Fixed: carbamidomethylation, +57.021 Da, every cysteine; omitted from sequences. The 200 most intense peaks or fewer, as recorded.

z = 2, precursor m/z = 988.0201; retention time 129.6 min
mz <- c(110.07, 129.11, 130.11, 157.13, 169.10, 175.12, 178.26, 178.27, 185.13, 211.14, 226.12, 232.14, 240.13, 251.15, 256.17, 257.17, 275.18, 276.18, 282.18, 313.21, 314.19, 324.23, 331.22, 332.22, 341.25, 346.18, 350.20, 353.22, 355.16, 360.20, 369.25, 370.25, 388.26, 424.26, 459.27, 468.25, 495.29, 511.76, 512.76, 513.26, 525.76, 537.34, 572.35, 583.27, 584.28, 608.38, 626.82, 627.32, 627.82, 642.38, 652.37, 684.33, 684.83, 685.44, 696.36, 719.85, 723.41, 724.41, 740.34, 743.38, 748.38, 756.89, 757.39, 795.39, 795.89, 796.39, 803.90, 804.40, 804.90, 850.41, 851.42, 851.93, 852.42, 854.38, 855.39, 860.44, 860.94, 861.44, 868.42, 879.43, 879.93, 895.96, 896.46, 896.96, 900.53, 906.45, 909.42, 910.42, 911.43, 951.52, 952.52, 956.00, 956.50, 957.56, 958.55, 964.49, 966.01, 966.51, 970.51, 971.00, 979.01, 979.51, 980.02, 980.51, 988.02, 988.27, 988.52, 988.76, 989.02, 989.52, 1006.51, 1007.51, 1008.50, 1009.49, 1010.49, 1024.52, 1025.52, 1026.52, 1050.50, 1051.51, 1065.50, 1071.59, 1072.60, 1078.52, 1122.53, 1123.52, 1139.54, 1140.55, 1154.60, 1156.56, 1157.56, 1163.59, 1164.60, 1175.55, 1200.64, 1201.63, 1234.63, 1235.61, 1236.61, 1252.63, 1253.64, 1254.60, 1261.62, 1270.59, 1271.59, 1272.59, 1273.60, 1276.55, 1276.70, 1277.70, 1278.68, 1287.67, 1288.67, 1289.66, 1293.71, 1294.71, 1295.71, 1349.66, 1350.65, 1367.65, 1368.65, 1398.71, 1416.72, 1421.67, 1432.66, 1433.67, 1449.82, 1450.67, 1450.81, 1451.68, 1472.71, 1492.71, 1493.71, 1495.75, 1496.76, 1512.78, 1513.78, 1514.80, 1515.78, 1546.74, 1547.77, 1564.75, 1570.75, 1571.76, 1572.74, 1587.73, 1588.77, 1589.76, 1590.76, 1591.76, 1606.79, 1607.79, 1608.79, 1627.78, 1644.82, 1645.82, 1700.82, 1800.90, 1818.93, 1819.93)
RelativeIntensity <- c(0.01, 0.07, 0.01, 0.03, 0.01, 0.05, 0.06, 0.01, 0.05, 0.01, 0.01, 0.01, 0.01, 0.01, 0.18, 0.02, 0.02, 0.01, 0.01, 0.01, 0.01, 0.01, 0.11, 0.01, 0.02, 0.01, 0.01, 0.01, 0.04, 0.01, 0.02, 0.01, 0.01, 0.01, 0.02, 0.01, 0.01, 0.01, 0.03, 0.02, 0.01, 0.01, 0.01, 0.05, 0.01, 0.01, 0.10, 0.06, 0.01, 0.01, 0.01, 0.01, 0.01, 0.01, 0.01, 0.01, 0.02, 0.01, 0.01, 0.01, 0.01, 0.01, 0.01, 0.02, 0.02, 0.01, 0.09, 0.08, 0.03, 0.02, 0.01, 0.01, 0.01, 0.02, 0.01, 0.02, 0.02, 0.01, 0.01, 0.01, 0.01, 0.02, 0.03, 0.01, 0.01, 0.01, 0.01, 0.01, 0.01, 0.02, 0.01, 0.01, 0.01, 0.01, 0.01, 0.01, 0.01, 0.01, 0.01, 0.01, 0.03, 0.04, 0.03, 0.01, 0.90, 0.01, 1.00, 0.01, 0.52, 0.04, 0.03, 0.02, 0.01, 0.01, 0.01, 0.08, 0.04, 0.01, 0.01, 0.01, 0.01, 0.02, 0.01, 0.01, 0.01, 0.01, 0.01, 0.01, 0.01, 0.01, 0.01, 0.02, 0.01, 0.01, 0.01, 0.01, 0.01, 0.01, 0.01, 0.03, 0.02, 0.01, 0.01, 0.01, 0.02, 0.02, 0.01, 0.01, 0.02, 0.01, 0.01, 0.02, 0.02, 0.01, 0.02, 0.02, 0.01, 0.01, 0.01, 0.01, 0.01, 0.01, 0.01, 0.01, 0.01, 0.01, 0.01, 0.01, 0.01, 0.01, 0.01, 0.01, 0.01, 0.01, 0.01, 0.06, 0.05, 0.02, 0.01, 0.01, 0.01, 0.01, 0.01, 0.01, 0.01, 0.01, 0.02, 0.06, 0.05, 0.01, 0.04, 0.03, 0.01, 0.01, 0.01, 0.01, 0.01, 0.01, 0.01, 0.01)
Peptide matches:
1. AIALPAADIDTYGLSGDRR: 99%
PTMs: none | Formula: C85H139N25O29 | Theoretical neutral mass: 1974.0171 Da | Precursor error: +4.3 ppm | Bond coverage: 10 of 18 | Neutral mass: 1974.026 Da
Marked peaks: 988.52: precursor(2+)+i, 988.02: precursor(2+), 989.02: precursor(2+)+2i, 256.17: b3, 331.22: y2, 626.82: y11(2+), 803.90: y15(2+), 1024.52: y9, 804.40: y15(2+)+i, 627.32: y11(2+)+i, 1589.76: y15-17, 185.13: b2, 583.27: int(PAADID), 175.12: y1, 1590.76: y15-17+i, 979.51: precursor-18(2+)+i, 1025.52: y9+i, 355.16: int(PAAD), 989.52: precursor(2+)+3i, 1606.79: y15, 512.76: y9(2+), 979.01: precursor-18(2+), 1607.79: y15+i, 157.13: a2, 980.02: precursor-18(2+)+2i, 1252.63: y11, 1006.51: y9-18, 896.46: y17(2+)+i, 804.90: y15(2+)+2i, 1007.51: y9-18+i, 1588.77: y15-18, 895.96: y17(2+), 257.17: b3+i, 1253.64: y11+i, 369.25: b4, 795.39: y15-17(2+), 341.25: a4, 860.94: y16(2+)+i, 951.52: b10, 723.41: b8, 513.26: y9(2+)+i, 795.89: y15-17(2+)+i, 860.44: y16(2+), 584.28: int(PAADID)+i, 313.21: y2-18, 468.25: int(PAADI), 861.44: y16(2+)+2i, 952.52: b10+i, 332.22: y2+i, 1235.61: y11-17, 627.82: y11(2+)+2i, 896.96: y17(2+)+2i, 1591.76: y15-17+2i, 1122.53: y10-17, 1608.79: y15+2i, 1644.82: b17, 1421.67: y13-17, 1234.63: y11-18, 353.22: int(ALPA), 1139.54: y10, 240.13: int(PAA), 314.19: y2-17, 1367.65: y12, 1026.52: y9+2i, 1123.52: y10-17+i, 684.33: y12(2+), 282.18: int(ALP), 608.38: b7, 169.10: int(PA), 1645.82: b17+i, 719.85: y13(2+), 1349.66: y12-18, 796.39: y15-17(2+)+2i, 684.83: y12(2+)+i, 1368.65: y12+i, 743.38: y7-17, 1140.55: y10+i, 370.25: b4+i, 537.34: b6, 1236.61: y11-17+i, 724.41: b8+i, 211.14: int(LP), 1493.71: y14-17+i, 1800.90: b18, 906.45: y8-17, 1492.71: y14-17

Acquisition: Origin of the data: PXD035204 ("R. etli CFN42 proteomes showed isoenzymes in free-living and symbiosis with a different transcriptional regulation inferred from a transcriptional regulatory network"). The sample was taken from Rhizobium etli CFN 42. Recorded for this sample: strain: CFN42; material: free-living cells; setting: free-living culture; time: 6 h growth; medium: minimal medium with ammonium chloride and succinate. The proteins had been digested by trypsin. Peptides were fragmented with HCD and the spectra were recorded on LTQ.